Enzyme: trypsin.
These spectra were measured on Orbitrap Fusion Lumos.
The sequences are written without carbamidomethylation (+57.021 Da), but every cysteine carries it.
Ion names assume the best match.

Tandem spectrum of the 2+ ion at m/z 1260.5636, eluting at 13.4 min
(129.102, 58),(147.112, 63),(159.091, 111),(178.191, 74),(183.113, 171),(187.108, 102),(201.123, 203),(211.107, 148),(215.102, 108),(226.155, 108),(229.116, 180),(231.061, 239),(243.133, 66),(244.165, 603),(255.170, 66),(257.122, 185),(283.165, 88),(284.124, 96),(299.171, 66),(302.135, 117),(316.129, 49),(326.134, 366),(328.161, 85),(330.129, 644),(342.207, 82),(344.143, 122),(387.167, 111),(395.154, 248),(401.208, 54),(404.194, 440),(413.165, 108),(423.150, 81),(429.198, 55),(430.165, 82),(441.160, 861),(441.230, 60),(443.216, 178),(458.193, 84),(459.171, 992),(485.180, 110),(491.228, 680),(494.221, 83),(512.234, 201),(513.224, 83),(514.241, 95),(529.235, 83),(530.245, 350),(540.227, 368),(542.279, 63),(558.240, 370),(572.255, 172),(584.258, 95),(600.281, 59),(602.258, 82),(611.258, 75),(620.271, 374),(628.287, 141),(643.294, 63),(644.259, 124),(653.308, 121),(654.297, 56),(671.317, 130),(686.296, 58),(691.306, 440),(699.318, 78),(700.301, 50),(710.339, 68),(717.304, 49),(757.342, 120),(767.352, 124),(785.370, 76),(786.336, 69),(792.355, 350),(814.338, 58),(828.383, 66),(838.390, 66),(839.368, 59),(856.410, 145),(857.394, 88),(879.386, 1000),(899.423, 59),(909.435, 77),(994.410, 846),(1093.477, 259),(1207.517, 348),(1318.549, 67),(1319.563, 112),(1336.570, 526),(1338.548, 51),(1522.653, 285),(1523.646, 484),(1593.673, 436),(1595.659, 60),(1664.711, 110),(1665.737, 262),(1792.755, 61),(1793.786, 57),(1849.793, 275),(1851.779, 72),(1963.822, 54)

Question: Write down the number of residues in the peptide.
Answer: A total of 24 residues.

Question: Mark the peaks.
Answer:
147.11: y1
244.17: y2
404.19: y3
491.23: y4
620.27: y5
691.31: y6
792.36: y7
879.39: y8
994.41: y9
1093.48: y10
1207.52: y11
1336.57: y12
1522.65: y13
1593.67: y14
1664.71: y15
1792.76: y17
1849.79: y18
229.12: b2
344.14: b3
459.17: b4
558.24: b5
671.32: b6
785.37: b8
856.41: b9
129.10: y1-H2O
226.16: y2-H2O
387.17: y3-NH3
602.26: y5-H2O
1318.55: y12-H2O
1319.56: y12-NH3
211.11: b2-H2O
326.13: b3-H2O
441.16: b4-H2O
540.23: b5-H2O
653.31: b6-H2O
710.34: b7-H2O
767.35: b8-H2O
838.39: b9-H2O
909.44: b10-H2O
201.12: a2
530.25: a5
187.11: internal VD-CO
215.10: internal VD
231.06: internal DD
257.12: internal GGAA
284.12: internal VDS-H2O
299.17: internal LGGA
302.14: internal VDS
316.13: internal WE
330.13: internal VDD
429.20: internal VDDV
443.22: internal DDVL
529.24: internal WENV
159.09: imm W
1523.65: y13+i

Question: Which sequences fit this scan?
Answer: EVDDVLGGAAAWENVDSTAESCPK
Confidence in the match: near certain

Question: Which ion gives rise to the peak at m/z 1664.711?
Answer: Peak m/z 1664.711 -> y15: the last 15 residues (AAWENVDSTAESCPK), charge 1+.

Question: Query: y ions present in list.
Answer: y1, y2, y3, y4, y5, y6, y7, y8, y9, y10, y11, y12, y13, y14, y15, y17 and y18.